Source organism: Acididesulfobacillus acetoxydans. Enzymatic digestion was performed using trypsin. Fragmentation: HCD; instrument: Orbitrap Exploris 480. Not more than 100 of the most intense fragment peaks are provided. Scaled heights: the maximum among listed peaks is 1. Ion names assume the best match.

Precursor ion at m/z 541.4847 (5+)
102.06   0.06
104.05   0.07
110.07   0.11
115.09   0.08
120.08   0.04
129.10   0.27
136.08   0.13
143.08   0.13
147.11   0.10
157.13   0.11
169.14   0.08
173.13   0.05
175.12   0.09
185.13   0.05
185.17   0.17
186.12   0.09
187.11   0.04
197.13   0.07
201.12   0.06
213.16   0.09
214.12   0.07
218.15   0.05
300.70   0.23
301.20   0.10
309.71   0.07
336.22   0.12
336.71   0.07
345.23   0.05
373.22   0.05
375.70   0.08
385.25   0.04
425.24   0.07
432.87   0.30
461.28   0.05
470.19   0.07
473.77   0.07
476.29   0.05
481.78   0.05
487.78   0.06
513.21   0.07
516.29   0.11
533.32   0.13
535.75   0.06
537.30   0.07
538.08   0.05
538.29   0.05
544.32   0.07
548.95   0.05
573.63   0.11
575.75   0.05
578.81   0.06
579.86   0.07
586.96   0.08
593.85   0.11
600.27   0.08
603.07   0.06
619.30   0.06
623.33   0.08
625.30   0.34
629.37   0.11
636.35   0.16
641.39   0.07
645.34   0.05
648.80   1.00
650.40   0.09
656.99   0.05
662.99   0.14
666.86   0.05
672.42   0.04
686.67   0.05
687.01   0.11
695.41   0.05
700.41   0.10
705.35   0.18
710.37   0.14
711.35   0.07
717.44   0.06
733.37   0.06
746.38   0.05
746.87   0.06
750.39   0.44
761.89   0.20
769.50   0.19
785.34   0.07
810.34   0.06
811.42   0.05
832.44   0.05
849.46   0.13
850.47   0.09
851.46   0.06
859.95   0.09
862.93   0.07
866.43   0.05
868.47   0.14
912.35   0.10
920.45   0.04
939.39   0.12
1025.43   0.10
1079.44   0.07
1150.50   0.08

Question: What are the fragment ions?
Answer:
  175.12 y1 +R
  636.35 y5
  750.39 y6 +N
  375.70 y6^2
  849.46 y7 +V
  425.24 y7^2
  481.78 y8^2 +L
  623.33 y11^2 +GPE
  666.86 y12^2 +S
  710.37 y13^2 +S
  586.96 y16^3 +DSH
  625.30 y17^3 +D
  662.99 y18^3 +I
  686.67 y19^3 +A
  717.44 b6
  733.37 y6-NH3
  832.44 y7-NH3
  537.30 y9-H2O^2
  516.29 b4-NH3
  629.37 b5-NH3
  700.41 b6-NH3
  862.93 b16-NH3^2
  538.08 precursor-NH3^5
  476.29 internal KYIA
  102.06 immonium E
  110.07 immonium H
  120.08 immonium F
  136.08 immonium Y
  538.29 precursor-NH3^5+i
  687.01 y19^3+i

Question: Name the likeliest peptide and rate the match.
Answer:
- QIKYIAIDDSHSSGPELVNGEKFR: 99%

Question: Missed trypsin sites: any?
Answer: Missed sites: 2, after K3 and K22.